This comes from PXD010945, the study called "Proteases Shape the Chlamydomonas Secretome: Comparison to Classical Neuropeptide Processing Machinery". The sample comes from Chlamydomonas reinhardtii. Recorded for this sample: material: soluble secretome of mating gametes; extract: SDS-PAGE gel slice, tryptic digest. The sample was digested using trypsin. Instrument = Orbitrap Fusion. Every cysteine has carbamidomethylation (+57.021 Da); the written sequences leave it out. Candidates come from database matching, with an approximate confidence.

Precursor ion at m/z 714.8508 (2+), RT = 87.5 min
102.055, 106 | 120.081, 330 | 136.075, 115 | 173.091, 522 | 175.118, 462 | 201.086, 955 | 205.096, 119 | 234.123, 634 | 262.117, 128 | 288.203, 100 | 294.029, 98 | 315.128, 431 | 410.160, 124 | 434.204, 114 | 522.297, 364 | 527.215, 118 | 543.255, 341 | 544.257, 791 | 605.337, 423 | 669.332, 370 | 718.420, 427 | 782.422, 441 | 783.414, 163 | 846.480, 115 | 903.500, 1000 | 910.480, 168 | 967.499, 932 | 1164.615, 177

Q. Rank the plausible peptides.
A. {"AENFGQIM(+15.99)YAIR": "99%"}

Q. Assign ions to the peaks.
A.
102.055,Imm-E
120.081,Imm-F
136.075,Imm-Y
173.091,a2
175.118,y1
201.086,b2
205.096,internal FG
234.123,internal NF-CO
262.117,internal NF
288.203,y2
315.128,b3
522.297,y4
605.337,y5-CH4SO
669.332,y5
718.420,y6-CH4SO
782.422,y6
846.480,y7-CH4SO
903.500,y8-CH4SO
910.480,y7
967.499,y8
1164.615,y10-CH4SO

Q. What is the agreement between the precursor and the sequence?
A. Calculation gives m/z 714.8506, hence an error of +0.2 ppm.

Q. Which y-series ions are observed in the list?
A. y1, y2, y4, y5, y6, y7 and y8.